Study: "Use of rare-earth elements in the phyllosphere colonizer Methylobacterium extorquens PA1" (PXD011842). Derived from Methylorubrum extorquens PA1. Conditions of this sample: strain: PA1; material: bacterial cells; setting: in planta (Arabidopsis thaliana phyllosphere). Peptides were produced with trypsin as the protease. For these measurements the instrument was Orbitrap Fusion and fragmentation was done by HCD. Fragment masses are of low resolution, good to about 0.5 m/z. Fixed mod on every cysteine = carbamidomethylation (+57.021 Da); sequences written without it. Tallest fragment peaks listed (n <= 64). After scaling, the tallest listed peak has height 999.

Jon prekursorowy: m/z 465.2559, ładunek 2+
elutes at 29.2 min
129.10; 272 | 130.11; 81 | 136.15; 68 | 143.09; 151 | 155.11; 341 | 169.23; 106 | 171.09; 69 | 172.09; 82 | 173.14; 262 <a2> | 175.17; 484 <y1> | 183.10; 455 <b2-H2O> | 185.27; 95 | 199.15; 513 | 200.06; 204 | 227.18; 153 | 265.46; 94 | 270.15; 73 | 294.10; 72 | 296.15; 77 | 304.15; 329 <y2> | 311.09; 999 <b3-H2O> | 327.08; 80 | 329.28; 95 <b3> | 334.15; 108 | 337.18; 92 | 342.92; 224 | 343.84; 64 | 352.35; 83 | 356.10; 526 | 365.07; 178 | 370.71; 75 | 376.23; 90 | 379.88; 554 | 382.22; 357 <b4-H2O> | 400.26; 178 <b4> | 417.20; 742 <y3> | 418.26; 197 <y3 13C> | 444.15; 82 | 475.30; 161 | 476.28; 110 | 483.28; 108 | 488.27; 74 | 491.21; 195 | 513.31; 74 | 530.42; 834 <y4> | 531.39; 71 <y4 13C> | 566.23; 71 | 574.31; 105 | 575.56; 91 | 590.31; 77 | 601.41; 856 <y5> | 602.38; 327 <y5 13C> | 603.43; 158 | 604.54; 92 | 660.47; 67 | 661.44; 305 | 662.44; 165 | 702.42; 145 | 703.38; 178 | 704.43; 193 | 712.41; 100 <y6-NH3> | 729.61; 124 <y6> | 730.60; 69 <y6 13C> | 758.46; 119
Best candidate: EAQALLER
ID confidence: very strong
Next best: none
Backbone bonds with an ion: 6 of 7